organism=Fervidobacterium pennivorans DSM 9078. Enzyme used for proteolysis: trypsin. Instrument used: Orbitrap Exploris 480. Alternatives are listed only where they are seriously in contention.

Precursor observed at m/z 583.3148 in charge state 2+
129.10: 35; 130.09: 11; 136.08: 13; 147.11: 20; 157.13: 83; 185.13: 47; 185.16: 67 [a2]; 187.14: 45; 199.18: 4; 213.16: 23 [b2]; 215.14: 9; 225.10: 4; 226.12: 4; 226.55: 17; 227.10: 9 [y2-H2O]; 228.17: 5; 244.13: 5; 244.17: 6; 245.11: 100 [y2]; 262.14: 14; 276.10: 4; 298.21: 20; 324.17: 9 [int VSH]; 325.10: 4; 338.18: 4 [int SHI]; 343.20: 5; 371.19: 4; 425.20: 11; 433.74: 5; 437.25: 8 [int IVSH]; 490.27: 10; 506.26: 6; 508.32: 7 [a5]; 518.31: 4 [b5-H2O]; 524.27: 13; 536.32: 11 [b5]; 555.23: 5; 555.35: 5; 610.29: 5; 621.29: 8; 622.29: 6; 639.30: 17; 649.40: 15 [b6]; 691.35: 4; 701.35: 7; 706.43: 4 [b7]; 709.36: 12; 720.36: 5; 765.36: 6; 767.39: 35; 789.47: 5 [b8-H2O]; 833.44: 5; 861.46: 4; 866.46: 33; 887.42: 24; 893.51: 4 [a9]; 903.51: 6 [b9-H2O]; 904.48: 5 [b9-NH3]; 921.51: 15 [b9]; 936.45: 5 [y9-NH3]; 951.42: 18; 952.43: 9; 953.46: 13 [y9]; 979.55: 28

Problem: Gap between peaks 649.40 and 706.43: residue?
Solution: The gap amounts to 57.03; the matching residue is glycine (G) at residue mass 57.02.

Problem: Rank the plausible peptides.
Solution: VIVSHIGTNPE
How sure: 0.99